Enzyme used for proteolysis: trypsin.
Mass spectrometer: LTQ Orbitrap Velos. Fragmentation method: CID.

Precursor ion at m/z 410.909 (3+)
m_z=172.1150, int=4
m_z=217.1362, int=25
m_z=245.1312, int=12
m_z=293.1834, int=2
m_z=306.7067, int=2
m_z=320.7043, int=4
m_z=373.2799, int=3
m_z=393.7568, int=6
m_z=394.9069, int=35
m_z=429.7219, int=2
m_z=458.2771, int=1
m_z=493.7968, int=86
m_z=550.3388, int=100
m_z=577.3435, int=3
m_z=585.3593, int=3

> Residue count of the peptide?
Its length is 11 residues.

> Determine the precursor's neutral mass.
By the relation M = (m/z − 1.00728) × 3, M is 1229.705 Da.

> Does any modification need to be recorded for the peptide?
No, there is none to report.

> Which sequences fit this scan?
MLAEGIKDLLK
Reliability: 0.99

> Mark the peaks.
y_3 at 373.2799; y_7 2+ at 393.7568; y_8 2+ at 458.2771; y_9 2+ at 493.7968; y_10 2+ at 550.3388; b_2 at 245.1312; b_8 2+ at 429.7219; a_2 at 217.1362